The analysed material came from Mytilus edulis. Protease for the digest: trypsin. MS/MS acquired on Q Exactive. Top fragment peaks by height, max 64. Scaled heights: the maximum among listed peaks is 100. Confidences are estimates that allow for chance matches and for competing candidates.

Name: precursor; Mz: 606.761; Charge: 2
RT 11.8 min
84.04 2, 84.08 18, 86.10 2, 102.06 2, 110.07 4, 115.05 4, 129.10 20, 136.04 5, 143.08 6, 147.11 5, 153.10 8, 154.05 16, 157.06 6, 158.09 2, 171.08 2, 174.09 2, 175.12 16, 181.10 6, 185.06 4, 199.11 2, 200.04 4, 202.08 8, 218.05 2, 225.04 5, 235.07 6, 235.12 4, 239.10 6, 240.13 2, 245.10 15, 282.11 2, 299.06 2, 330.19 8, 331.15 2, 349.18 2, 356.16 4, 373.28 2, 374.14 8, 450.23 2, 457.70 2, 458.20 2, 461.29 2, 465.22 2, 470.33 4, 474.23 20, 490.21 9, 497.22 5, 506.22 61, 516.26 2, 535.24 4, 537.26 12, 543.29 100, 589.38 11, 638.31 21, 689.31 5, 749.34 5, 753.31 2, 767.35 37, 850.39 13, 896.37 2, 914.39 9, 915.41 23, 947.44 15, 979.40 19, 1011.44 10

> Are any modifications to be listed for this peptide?
Yes, it has oxidation on M4.

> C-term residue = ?
R = arginine.

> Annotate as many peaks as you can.
175.12 -> y1 | 349.18 -> y3 | 450.23 -> y4 | 537.26 -> y5 | 638.31 -> y6 | 767.35 -> y7 | 914.39 -> y8 | 457.70 -> y8 2+ | 1011.44 -> y9 | 506.22 -> y9 2+ | 202.08 -> b2 | 158.09 -> y1-NH3 | 749.34 -> y7-H2O | 850.39 -> y8-CH4SO | 896.37 -> y8-H2O | 947.44 -> y9-CH4SO | 474.23 -> y9-CH4SO 2+ | 497.22 -> y9-H2O 2+ | 185.06 -> b2-NH3 | 282.11 -> b3-NH3 | 174.09 -> a2 | 374.14 -> int. PM[Oxidation]E | 84.04 -> Imm-E-H2O | 102.06 -> Imm-E

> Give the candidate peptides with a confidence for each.
1. SNPM[Oxidation]ETSTSSR, very strong

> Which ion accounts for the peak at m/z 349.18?
Identity of m/z 349.18: y3 - the last 3 residues (SSR), charge 1+.

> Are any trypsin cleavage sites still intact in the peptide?
No missed sites.

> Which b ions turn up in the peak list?
b2.

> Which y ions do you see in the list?
y1, y3, y4, y5, y6, y7, y8 and y9.